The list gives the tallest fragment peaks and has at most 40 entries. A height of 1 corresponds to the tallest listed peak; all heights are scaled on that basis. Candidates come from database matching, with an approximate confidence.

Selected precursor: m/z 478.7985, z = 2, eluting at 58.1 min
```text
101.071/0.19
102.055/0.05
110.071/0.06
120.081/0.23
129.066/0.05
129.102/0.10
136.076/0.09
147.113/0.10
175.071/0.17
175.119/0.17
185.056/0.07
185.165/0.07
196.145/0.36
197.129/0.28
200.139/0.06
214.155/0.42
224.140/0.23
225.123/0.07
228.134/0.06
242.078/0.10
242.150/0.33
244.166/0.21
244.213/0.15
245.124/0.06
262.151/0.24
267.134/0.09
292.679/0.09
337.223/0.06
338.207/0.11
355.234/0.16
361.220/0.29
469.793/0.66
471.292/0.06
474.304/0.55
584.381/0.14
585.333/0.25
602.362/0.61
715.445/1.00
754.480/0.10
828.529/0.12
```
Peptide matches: {"QLLQLVSR": 0.99}
Mods: none
Molecular formula: C42H77N13O12
Error: +1.0 ppm
Intensity explained: 68%
Bonds covered: 7 of 7
Species: Entamoeba histolytica
Residues whose order the peaks leave open: none
Peak labels:
```text
101.071/0.19 "a1"
102.055/0.05 "unknown"
110.071/0.06 "unknown"
120.081/0.23 "unknown"
129.066/0.05 "unknown"
129.102/0.10 "unknown"
136.076/0.09 "unknown"
147.113/0.10 "unknown"
175.071/0.17 "unknown"
175.119/0.17 "y1"
185.056/0.07 "unknown"
185.165/0.07 "unknown"
196.145/0.36 "unknown"
197.129/0.28 "unknown"
200.139/0.06 "unknown"
214.155/0.42 "a2"
224.140/0.23 "b2-H2O"
225.123/0.07 "b2-NH3"
228.134/0.06 "unknown"
242.078/0.10 "unknown"
242.150/0.33 "b2"
244.166/0.21 "unknown"
244.213/0.15 "unknown"
245.124/0.06 "y2-NH3"
262.151/0.24 "y2"
267.134/0.09 "unknown"
292.679/0.09 "y5-H2O^2"
337.223/0.06 "b3-H2O"
338.207/0.11 "b3-NH3"
355.234/0.16 "b3"
361.220/0.29 "y3"
469.793/0.66 "precursor-H2O^2"
471.292/0.06 "unknown"
474.304/0.55 "y4"
584.381/0.14 "unknown"
585.333/0.25 "y5-NH3"
602.362/0.61 "y5"
715.445/1.00 "y6"
754.480/0.10 "unknown"
828.529/0.12 "y7"
```

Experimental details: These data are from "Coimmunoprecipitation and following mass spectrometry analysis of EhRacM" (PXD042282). Biological source: Entamoeba histolytica HM-1:IMSS. Sample conditions: strain: HM-1:IMSS; material: trophozoites; genotype: HA-EhRacM overexpression; treatment: DSP crosslinking; medium: BIS medium; extract: anti-HA co-immunoprecipitation eluate. Proteins were proteolysed with trypsin. Tandem mass spectra were obtained on Orbitrap Fusion Lumos.